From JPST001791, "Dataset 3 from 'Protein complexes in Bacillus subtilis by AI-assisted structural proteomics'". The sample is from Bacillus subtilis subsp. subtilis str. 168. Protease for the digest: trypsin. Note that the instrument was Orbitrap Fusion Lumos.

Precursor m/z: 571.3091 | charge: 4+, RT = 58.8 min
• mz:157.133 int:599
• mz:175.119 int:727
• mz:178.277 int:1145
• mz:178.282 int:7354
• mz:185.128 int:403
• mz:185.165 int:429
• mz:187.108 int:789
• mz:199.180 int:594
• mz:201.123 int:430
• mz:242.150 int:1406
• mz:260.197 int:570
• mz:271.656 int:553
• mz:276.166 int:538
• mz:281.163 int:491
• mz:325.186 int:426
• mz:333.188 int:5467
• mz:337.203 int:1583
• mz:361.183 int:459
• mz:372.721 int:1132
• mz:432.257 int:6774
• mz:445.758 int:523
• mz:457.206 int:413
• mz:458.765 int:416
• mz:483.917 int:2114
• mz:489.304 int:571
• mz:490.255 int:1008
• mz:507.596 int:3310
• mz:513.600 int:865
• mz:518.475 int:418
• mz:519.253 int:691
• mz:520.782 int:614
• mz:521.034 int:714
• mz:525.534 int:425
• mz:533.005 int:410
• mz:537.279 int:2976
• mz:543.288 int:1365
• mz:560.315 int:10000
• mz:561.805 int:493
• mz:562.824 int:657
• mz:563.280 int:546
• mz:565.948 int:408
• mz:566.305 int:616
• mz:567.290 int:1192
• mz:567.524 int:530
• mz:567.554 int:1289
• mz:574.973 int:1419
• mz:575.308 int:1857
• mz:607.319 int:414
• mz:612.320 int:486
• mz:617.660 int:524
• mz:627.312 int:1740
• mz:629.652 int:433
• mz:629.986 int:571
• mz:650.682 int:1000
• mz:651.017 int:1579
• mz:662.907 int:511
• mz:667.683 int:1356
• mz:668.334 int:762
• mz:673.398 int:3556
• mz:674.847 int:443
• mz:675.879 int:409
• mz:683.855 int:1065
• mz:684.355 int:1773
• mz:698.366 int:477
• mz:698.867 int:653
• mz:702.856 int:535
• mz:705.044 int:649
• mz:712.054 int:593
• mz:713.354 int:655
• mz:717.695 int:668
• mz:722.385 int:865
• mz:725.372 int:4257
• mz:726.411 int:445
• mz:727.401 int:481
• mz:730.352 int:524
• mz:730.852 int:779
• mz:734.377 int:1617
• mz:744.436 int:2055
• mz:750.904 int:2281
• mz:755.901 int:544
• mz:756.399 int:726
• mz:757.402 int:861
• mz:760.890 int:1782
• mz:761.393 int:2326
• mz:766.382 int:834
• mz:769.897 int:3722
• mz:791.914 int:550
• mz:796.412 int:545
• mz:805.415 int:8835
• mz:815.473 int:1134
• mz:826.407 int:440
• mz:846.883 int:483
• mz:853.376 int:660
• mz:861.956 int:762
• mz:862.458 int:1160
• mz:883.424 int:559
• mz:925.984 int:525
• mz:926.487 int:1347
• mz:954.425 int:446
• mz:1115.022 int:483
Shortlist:
  DVKIEHPVYGDLTAAIQVGTR (prob. 99%)
Theoretical neutral mass: 2281.2066 Da
Error: +0.3 ppm
Explained intensity: 62%
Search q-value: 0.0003
Organism: Bacillus subtilis
Measured neutral mass: 2281.207 Da
Residues whose order the peaks leave open: D1-H6, P7-D11
Ion assignments:
mz,ion
175.119,y1 +R
276.166,y2 +T
333.188,y3 +G
432.257,y4 +V
560.315,y5 +Q
673.398,y6 +I
337.203,y6 2+
744.436,y7 +A
372.721,y7 2+
815.473,y8 +A
458.765,y9 2+ +T
722.385,b6
627.312,b11 2+
683.855,b12 2+ +L
734.377,b13 2+ +T
769.897,b14 2+ +A
513.600,b14 3+
805.415,b15 2+ +A
537.279,b15 3+
861.956,b16 2+ +I
574.973,b16 3+
925.984,b17 2+ +Q
617.660,b17 3+
650.682,b18 3+ +V
543.288,y5-NH3
271.656,y5-H2O 2+
325.186,b3-H2O
674.847,b12-H2O 2+
725.372,b13-H2O 2+
760.890,b14-H2O 2+
796.412,b15-H2O 2+
187.108,a2
157.133,internal-AI-CO
185.128,internal-AI
242.150,internal-IQ
575.308,b16 3+ 13C
651.017,b18 3+ 13C
684.355,b12 2+ 13C
761.393,b14-H2O 2+ 13C
862.458,b16 2+ 13C